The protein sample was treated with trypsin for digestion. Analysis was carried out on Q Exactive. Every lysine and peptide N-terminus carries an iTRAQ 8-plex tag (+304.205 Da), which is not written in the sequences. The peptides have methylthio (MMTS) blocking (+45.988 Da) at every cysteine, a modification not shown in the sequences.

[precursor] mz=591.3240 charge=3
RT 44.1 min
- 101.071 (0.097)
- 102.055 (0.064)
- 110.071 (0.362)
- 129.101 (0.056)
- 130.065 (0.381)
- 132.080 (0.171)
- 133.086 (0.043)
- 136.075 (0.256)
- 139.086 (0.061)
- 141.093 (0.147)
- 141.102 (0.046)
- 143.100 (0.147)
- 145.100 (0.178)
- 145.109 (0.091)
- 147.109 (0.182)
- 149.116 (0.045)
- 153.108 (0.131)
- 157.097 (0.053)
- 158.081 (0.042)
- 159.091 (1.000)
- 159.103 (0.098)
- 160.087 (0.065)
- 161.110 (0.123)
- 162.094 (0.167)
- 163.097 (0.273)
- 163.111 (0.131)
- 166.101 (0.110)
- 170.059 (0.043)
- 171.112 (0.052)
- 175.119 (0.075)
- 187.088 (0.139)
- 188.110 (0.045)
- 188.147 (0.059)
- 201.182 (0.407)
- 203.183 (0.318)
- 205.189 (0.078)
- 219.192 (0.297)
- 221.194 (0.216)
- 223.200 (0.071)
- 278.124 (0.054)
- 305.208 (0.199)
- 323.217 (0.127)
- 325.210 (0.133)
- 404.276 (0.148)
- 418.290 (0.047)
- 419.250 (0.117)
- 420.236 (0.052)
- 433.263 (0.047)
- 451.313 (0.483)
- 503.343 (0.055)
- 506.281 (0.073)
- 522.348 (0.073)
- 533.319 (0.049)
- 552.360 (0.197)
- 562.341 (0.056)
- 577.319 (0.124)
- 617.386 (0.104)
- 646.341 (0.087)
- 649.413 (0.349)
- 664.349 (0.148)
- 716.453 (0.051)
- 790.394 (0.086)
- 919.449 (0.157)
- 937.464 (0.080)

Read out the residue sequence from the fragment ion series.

A neutral mass of 1770.950 Da follows from the precursor at m/z 591.3240 with charge 3+.

Series: y; read from: C-terminus; start: water plus a proton (19.018):
y1 451.313: +432.295 = K(+304.21)
y2 552.360: +101.047 = T
y3 649.413: +97.053 = P
Delta (MH+ - last y): 1122.54 = an unread stretch

b series | from N-terminus | start H+ (1.007):
b1 419.250: +418.243 = N with the terminal +304.21
b2 506.281: +87.031 = S
b3 577.319: +71.038 = A
b4 664.349: +87.030 = S
b6 937.464: +273.115 = maybe S + W; order not shown

From b 937.464, y 649.413 and the neutral mass: 186.09 = W

Result: NSAS[273.115 Da]WPTK, incomplete where a mass is shown.

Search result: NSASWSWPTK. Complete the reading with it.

Gap 273.115 -> WS (273.111)
The whole peptide comes to 1770.951 Da, against 1770.950 measured.

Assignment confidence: 99%
Fragment matches:
| m/z | ion |
|---|---|
| 159.09 | imm. W |
| 305.21 | tag ion |
| 325.21 | y3++ |
| 419.25 | b1 |
| 451.31 | y1 |
| 506.28 | b2 |
| 552.36 | y2 |
| 577.32 | b3 |
| 646.34 | b4-H2O |
| 649.41 | y3 |
| 664.35 | b4 |
| 919.45 | b6-H2O |
| 937.46 | b6 |